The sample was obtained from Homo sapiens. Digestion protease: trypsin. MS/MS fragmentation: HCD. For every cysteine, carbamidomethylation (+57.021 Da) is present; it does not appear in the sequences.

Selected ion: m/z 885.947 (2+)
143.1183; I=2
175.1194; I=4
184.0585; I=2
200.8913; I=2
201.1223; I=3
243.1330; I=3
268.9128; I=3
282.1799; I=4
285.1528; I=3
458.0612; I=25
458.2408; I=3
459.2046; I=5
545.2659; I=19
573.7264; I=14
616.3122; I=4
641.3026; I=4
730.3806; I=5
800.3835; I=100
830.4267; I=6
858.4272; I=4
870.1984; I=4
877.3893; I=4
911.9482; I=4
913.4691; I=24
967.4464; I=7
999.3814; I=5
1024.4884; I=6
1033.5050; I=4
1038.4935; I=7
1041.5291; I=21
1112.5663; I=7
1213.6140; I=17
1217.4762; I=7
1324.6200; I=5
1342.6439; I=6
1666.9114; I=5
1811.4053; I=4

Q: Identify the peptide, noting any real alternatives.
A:
* VSLEETAQLPSAPQ[+0.9840]GSR [near certain]

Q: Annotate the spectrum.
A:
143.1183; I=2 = ?
175.1194; I=4 = y1
184.0585; I=2 = ?
200.8913; I=2 = ?
201.1223; I=3 = int. SL
243.1330; I=3 = int. LE
268.9128; I=3 = ?
282.1799; I=4 = b3-18
285.1528; I=3 = ?
458.0612; I=25 = ?
458.2408; I=3 = ?
459.2046; I=5 = int. SLEE
545.2659; I=19 = y5
573.7264; I=14 = ?
616.3122; I=4 = y6
641.3026; I=4 = b6-18
730.3806; I=5 = ?
800.3835; I=100 = y8
830.4267; I=6 = a8
858.4272; I=4 = b8
870.1984; I=4 = ?
877.3893; I=4 = ?
911.9482; I=4 = ?
913.4691; I=24 = y9
967.4464; I=7 = ?
999.3814; I=5 = ?
1024.4884; I=6 = y10-17
1033.5050; I=4 = ?
1038.4935; I=7 = ?
1041.5291; I=21 = y10
1112.5663; I=7 = y11
1213.6140; I=17 = y12
1217.4762; I=7 = ?
1324.6200; I=5 = ?
1342.6439; I=6 = y13
1666.9114; I=5 = ?
1811.4053; I=4 = ?

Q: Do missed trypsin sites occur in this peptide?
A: Count: 0.

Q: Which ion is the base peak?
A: For m/z 800.3835, the assignment is y8: the last 8 residues (PSAPQGSR), charge 1+.

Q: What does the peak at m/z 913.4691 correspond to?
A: The m/z 913.4691 peak is y9, meaning the last 9 residues (LPSAPQGSR), charge 1+.

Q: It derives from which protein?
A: Partner of Y14 and mago (PYM1, Q9BRP8), residues 116 to 132.